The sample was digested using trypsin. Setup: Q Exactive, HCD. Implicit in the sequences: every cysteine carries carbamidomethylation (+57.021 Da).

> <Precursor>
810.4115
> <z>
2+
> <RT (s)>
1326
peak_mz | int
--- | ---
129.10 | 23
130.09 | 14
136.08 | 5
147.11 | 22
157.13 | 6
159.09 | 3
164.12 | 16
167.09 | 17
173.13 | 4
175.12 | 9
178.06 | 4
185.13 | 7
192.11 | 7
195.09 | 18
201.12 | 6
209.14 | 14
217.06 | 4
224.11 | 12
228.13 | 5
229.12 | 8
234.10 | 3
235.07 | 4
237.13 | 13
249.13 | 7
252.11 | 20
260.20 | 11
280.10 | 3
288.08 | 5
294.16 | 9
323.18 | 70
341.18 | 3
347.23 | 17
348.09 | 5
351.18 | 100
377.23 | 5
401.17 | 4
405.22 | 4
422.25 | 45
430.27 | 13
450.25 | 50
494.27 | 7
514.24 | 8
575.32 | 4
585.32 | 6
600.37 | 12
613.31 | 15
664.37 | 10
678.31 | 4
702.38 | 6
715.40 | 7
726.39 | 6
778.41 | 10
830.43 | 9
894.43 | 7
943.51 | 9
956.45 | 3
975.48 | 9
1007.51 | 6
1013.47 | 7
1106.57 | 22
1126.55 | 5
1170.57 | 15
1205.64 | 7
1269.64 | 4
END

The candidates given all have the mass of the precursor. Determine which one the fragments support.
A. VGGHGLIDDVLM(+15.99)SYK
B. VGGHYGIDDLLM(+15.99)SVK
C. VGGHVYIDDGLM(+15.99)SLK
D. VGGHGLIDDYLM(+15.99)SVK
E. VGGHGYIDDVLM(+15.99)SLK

VGGHVYIDDGLM(+15.99)SLK, choice C.

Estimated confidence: firm
Peak annotations:
- y1+ +K, 147.11
- y2+ +L, 260.20
- y3+ +S, 347.23
- y4+ +M(+15.99), 494.27
- y6+ +GL, 664.37
- y8+ +DD, 894.43
- y9+ +I, 1007.51
- y10+ +Y, 1170.57
- y11+ +V, 1269.64
- b4+, 351.18
- b5+ +V, 450.25
- b6+ +Y, 613.31
- b7+ +I, 726.39
- b9+ +DD, 956.45
- b10+ +G, 1013.47
- b11+ +L, 1126.55
- y1-NH3+, 130.09
- y4-CH4SO+, 430.27
- y6-CH4SO+, 600.37
- y7-CH4SO+, 715.40
- y8-CH4SO+, 830.43
- y9-CH4SO+, 943.51
- y10-CH4SO+, 1106.57
- y11-CH4SO+, 1205.64
- a2+, 129.10
- a4+, 323.18
- a5+, 422.25
- a6+, 585.32
- precursor-CH4SO++, 778.41
- int. GH-CO, 167.09
- int. SL-CO, 173.13
- int. GH, 195.09
- int. SL, 201.12
- int. HV-CO, 209.14
- int. M(+15.99)S-H2O, 217.06
- int. ID, 229.12
- int. M(+15.99)S, 235.07
- int. HV, 237.13
- int. GGH, 252.11
- int. DDG, 288.08
- int. GHV, 294.16
- int. IDDG, 401.17
- Y immonium, 136.08